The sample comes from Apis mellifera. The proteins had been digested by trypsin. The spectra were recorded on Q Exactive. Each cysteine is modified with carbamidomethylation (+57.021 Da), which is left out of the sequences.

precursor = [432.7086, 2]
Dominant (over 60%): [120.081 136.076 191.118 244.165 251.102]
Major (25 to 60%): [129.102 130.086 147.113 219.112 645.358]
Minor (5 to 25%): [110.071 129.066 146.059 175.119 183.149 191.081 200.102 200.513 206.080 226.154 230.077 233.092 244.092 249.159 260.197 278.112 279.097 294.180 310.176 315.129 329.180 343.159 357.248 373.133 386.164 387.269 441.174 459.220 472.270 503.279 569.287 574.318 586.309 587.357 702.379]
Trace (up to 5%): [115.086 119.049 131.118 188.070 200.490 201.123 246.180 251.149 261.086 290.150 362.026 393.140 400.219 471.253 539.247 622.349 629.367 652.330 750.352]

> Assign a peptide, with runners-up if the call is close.
* DYNDLPK (confidence 99%)

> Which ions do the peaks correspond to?
147.113 -> y1, 244.165 -> y2, 357.248 -> y3, 472.270 -> y4, 279.097 -> b2, 393.140 -> b3, 129.102 -> y1-H2O, 130.086 -> y1-NH3, 226.154 -> y2-H2O, 569.287 -> y5-NH3, 261.086 -> b2-H2O, 251.102 -> a2, 343.159 -> NDL internal, 136.076 -> immonium Y

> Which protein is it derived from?
Lon protease homolog, mitochondrial (409459, A0A7M7IKX3), residues 951 to 957.